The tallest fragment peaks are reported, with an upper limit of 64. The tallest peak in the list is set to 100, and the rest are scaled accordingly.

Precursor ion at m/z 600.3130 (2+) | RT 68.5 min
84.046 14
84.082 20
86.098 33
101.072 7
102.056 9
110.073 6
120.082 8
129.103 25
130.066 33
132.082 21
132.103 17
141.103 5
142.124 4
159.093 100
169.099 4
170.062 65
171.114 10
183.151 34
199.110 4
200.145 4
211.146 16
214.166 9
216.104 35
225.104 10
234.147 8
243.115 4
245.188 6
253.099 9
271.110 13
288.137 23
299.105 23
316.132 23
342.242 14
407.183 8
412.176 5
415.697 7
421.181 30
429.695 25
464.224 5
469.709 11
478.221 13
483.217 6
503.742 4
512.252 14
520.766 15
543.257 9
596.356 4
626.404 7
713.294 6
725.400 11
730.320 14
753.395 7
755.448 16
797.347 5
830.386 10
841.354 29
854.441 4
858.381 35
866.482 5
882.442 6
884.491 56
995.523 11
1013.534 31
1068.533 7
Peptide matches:
  WEEERQPIL [firm]
Monoisotopic mass: 1198.5982 Da | Matched intensity: 59% | Bonds covered: 8 of 8 | Source protein: Condensin complex subunit 1 (NCAPD2, Q15021) | Location: 162-170 | Protein's organism: Homo sapiens | Measured neutral mass: 1198.611 Da | Order taken from the database: none
Matched peaks: 132.103 y1, 245.188 y2, 342.242 y3, 626.404 y5, 755.448 y6, 884.491 y7, 1013.534 y8, 316.132 b2, 730.320 b5, 858.381 b6, 429.695 b6²⁺, 478.221 b7²⁺, 866.482 y7-H2O, 995.523 y8-H2O, 713.294 b5-NH3, 841.354 b6-NH3, 421.181 b6-NH3²⁺, 469.709 b7-NH3²⁺, 288.137 a2, 830.386 a6, 183.151 int. PI-CO, 211.146 int. PI, 543.257 int. EERQ, 84.046 E-H2O immonium, 86.098 L/I immonium, 101.072 Q immonium, 102.056 E immonium, 159.093 W immonium

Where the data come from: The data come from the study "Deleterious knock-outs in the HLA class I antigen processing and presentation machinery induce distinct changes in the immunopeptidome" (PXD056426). Species: Homo sapiens. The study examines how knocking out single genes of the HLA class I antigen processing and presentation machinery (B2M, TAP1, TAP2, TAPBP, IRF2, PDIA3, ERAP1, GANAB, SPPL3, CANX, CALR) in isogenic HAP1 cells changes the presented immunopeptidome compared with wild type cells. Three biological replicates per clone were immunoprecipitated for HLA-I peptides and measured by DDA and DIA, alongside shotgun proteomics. The spectra come from peptides that were not subjected to protease digestion. Acquisition: HCD on Q Exactive HF.